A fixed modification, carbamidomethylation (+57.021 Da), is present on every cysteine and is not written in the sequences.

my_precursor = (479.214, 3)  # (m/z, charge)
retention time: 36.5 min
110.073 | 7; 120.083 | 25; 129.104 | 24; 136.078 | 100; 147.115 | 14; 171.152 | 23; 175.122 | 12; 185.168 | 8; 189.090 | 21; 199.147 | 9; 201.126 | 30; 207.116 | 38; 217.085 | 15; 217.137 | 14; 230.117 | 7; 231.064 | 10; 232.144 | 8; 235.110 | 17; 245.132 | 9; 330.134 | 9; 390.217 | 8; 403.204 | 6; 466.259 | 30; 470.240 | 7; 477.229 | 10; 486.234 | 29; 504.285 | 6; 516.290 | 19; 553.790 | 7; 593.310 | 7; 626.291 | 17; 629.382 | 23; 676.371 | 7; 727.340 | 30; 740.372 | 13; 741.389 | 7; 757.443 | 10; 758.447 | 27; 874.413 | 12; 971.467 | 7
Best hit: YADDPFTCPHGR
Match confidence: firm
Mods: only the fixed ones | Monoisotopic mass: 1434.5986 Da | Share of listed intensity explained: 55% | Bonds covered: 8 of 11 | Protein: DNA mismatch repair protein MutL (mutL, A0A2X0S420) | Protein positions: 589-600
Identified fragments: 175.122 (y1), 232.144 (y2), 466.259 (y4), 626.291 (y5), 727.340 (y6), 874.413 (y7), 971.467 (y8), 486.234 (y8²⁺), 235.110 (b2), 477.229 (y8-H2O²⁺), 207.116 (a2), 217.137 (PF-CO internal), 231.064 (DD internal), 245.132 (PF internal), 110.073 (H immonium), 120.083 (F immonium), 136.078 (Y immonium)

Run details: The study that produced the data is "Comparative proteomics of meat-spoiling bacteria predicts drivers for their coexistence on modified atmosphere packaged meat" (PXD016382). The sample: material: bacterial cells; medium: meat simulation medium; time: exponential growth phase. Protease used: trypsin. Instrument: Q Exactive HF-X, HCD.